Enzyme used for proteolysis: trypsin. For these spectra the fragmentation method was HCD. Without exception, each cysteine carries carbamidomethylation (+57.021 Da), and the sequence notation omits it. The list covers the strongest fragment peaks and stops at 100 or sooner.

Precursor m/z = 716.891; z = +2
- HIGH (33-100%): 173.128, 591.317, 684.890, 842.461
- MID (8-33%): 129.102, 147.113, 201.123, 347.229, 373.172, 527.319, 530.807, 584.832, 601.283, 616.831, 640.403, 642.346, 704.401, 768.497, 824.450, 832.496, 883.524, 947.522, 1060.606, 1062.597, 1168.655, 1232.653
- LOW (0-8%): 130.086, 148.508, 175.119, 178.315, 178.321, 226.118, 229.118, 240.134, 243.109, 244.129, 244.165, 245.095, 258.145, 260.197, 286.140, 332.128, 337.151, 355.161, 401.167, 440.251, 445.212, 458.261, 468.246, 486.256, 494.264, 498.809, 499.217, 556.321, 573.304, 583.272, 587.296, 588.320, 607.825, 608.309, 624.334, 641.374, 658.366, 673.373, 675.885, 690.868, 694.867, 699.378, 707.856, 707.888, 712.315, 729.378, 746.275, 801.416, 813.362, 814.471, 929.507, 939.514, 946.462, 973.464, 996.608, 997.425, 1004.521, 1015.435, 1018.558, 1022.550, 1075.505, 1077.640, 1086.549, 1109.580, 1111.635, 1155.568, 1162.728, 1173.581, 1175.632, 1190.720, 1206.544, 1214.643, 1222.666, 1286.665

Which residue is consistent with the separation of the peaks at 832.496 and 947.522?
gap=115.026; residue=aspartate (D); residue mass=115.027

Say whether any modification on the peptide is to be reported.
Yes, oxidation on M10.

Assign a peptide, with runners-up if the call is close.
SLGDLDKLPM(ox)SLK
ID confidence: 0.99

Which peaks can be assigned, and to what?
y1-H2O at 129.10 | y1-NH3 at 130.09 | y1 at 147.11 | a2 at 173.13 | b2 at 201.12 | int(DL) at 229.12 | b3-H2O at 240.13 | int(DK) at 244.13 | int(PM(ox)) at 245.10 | b3 at 258.15 | y2 at 260.20 | int(LGD) at 286.14 | int(PM(ox)S) at 332.13 | y3 at 347.23 | b4-H2O at 355.16 | b4 at 373.17 | int(GDLD) at 401.17 | int(LPM(ox)S) at 445.21 | a5 at 458.26 | b5-H2O at 468.25 | b5 at 486.26 | y4 at 494.26 | y9-CH4SO(2+) at 498.81 | y5-CH4SO at 527.32 | y9(2+) at 530.81 | y10-CH4SO(2+) at 556.32 | y5-H2O at 573.30 | b6-H2O at 583.27 | y11-CH4SO(2+) at 584.83 | b11(2+) at 587.30 | y10(2+) at 588.32 | y5 at 591.32 | b6 at 601.28 | y11-H2O(2+) at 607.83 | y11(2+) at 616.83 | y6-CH4SO at 640.40 | y12-CH4SO(2+) at 641.37 | y12(2+) at 673.37 | precursor-CH4SO(2+) at 684.89 | y6 at 704.40 | precursor-H2O(2+) at 707.89 | b7 at 729.38 | y7-CH4SO at 768.50 | a8 at 814.47 | b8-H2O at 824.45 | y7 at 832.50 | b8 at 842.46 | y8-CH4SO at 883.52 | y8-H2O at 929.51 | b9 at 939.51 | y8 at 947.52 | y9-CH4SO at 996.61 | b10-CH4SO at 1022.55 | y9 at 1060.61 | b10 at 1086.55 | b11-CH4SO at 1109.58 | y10-CH4SO at 1111.64 | b11-H2O at 1155.57 | y11-CH4SO at 1168.66 | b11 at 1173.58 | y10 at 1175.63 | y11-H2O at 1214.64 | b12-CH4SO at 1222.67 | y11 at 1232.65 | b12 at 1286.67